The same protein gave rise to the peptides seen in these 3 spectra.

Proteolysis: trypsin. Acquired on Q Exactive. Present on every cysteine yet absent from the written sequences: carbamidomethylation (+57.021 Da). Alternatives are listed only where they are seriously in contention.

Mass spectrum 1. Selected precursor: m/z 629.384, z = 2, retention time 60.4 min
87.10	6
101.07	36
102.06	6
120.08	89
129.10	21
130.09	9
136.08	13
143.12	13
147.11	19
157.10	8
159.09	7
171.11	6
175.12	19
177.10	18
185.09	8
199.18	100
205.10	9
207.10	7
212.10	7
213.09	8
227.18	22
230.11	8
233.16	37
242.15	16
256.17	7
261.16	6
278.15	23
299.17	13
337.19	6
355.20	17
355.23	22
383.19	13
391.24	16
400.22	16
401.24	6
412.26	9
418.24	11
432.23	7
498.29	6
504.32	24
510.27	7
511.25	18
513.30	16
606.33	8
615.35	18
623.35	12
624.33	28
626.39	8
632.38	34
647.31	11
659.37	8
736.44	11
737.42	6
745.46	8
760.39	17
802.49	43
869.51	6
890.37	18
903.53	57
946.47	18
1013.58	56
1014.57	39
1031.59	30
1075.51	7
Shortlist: {"LIQTGIQLLMK": "firm, 99%"}
Peak labels:
  101.07 imm(Q)
  129.10 y1-H2O+
  130.09 y1-NH3+
  143.12 int GI-CO
  147.11 y1+
  171.11 int GI
  199.18 a2+
  212.10 int QT-H2O
  227.18 b2+
  230.11 int QT
  242.15 int IQ
  278.15 y2+
  299.17 int GIQ
  355.23 b3+
  391.24 y3+
  400.22 int IQTG
  412.26 int GIQL
  504.32 y4+
  513.30 b5+
  615.35 y5-NH3+
  626.39 b6+
  632.38 y5+
  736.44 b7-H2O+
  737.42 b7-NH3+
  745.46 y6+
  802.49 y7+
  903.53 y8+
  1013.58 y9-H2O+
  1014.57 y9-NH3+
  1031.59 y9+

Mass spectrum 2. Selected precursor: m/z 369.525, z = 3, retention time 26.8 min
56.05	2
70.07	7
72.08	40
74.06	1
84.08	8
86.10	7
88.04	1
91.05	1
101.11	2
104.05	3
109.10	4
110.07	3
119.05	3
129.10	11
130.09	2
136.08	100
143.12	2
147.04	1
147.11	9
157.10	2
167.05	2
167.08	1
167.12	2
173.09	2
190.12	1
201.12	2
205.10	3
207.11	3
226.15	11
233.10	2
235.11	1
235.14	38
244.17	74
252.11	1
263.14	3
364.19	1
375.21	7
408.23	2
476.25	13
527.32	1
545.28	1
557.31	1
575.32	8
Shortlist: {"VYAEVHNFK": "good, 85%"}
Peak labels:
  72.08 imm(V)
  74.06 y1++
  84.08 imm(K-NH3)
  101.11 imm(K)
  110.07 imm(H)
  129.10 y1-H2O+
  130.09 y1-NH3+
  136.08 imm(Y)
  147.11 y1+
  207.11 int YA-CO
  235.11 int YA
  235.14 a2+
  252.11 int HN
  263.14 b2+
  408.23 y3+
  545.28 y4+

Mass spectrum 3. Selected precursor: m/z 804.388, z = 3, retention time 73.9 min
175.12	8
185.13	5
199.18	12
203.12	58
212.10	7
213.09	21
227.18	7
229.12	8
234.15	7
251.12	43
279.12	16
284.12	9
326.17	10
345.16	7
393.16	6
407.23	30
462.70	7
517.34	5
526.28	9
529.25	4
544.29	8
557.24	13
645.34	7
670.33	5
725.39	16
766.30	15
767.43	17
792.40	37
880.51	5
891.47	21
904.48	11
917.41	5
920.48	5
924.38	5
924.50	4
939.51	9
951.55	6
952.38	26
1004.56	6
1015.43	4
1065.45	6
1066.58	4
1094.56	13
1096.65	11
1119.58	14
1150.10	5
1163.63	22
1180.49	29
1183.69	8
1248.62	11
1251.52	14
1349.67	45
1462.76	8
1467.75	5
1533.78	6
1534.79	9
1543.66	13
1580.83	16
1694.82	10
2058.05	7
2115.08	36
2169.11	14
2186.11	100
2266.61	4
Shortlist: {"FMNPDLCAITEDLVFTHPYK": "firm, 99%"}
Peak labels:
  251.12 a2+
  279.12 b2+
  326.17 int PDL
  345.16 int LCA
  393.16 b3+
  407.23 y3+
  526.28 y4-H2O+
  544.29 y4+
  557.24 int PDLCA
  645.34 y5+
  670.33 int PDLCAI
  792.40 y6+
  891.47 y7+
  1004.56 y8+
  1119.58 y9+
  1248.62 y10+
  1349.67 y11+
  1462.76 y12+

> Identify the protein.
S-methyl-5-thioribose kinase (mtnK, A0A0B7GTS0, Treponema phagedenis).

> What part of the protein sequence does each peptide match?
FMNPDLCAITEDLVFTHPYK (163-182), VYAEVHNFK (276-284), LIQTGIQLLMK (372-382).

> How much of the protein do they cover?
Coverage: 40 of 382 residues, 10%.